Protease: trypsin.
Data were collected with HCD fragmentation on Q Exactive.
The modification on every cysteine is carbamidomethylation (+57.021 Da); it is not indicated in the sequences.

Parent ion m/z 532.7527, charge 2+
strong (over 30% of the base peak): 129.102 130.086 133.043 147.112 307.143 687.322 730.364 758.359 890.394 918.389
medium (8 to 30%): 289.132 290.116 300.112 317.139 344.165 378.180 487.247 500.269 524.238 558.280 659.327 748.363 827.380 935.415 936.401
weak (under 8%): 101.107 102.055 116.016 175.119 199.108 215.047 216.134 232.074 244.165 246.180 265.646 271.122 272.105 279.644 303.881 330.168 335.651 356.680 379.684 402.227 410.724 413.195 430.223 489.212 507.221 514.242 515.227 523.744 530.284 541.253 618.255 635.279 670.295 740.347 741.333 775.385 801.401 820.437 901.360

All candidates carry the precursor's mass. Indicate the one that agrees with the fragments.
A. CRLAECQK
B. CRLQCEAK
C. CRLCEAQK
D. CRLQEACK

Option: D; peptide: CRLQEACK.

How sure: confident, 99%
Peak annotations:
101.107,imm(K)
102.055,imm(E)
129.102,y1-H2O+
130.086,y1-NH3+
133.043,a1+
147.112,y1+
232.074,int. AC
279.644,b4++
289.132,y2-H2O+
290.116,y2-NH3+
300.112,b2-NH3+
307.143,y2+
317.139,b2+
335.651,b5-NH3++
344.165,b5++
378.180,y3+
379.684,b6++
402.227,a3+
413.195,b3-NH3+
430.223,b3+
489.212,y4-H2O+
507.221,y4+
523.744,precursor-H2O++
524.238,precursor-NH3++
530.284,a4+
541.253,b4-NH3+
558.280,b4+
618.255,y5-NH3+
635.279,y5+
659.327,a5+
670.295,b5-NH3+
687.322,b5+
730.364,a6+
740.347,b6-H2O+
741.333,b6-NH3+
748.363,y6+
758.359,b6+
890.394,a7+
901.360,b7-NH3+
918.389,b7+